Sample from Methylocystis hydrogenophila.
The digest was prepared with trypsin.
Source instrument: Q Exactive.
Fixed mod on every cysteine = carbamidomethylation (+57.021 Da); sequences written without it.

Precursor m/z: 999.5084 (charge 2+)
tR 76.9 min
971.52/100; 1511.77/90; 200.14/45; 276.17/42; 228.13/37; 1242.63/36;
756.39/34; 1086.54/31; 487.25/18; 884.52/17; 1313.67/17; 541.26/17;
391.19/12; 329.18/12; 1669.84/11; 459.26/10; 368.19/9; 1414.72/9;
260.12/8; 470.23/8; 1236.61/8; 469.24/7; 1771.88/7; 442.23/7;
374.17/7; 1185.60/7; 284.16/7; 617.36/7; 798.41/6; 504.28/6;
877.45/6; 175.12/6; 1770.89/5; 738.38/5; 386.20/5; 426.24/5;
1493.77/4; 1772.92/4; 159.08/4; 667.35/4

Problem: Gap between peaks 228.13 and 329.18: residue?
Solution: Subtraction gives 101.05, which matches the residue mass of threonine (T) (101.05).

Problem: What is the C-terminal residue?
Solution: Arginine, written R.

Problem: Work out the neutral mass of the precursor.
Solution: A neutral mass of 1997.002 Da follows from (m/z − 1.00728) × 2.

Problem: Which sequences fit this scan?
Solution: NITGTPTAGVDPQELIDTR, 90%; NITGTPTAGVDPQELLDTR, 10%

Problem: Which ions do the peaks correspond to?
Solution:
* 971.52 = y8
* 1511.77 = y14
* 200.14 = a2
* 276.17 = y2
* 228.13 = b2
* 1242.63 = y11
* 756.39 = b8
* 1086.54 = y9
* 487.25 = b5
* 1313.67 = y12
* 541.26 = internal PTAGVD
* 391.19 = y3
* 329.18 = b3
* 1669.84 = y16
* 459.26 = a5
* 368.19 = b4-H2O
* 1414.72 = y13
* 260.12 = internal TGT
* 470.23 = b5-NH3
* 469.24 = b5-H2O
* 1771.88 = y17+i
* 374.17 = y3-NH3
* 617.36 = y5
* 504.28 = y4
* 175.12 = y1
* 1770.89 = y17
* 738.38 = b8-H2O
* 386.20 = b4
* 426.24 = internal PTAGV
* 159.08 = internal TG
* 667.35 = b7-H2O

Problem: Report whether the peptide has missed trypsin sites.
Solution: None were missed.

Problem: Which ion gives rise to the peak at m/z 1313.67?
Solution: The ion y12 accounts for m/z 1313.67: the last 12 residues (AGVDPQELIDTR), charge 1+.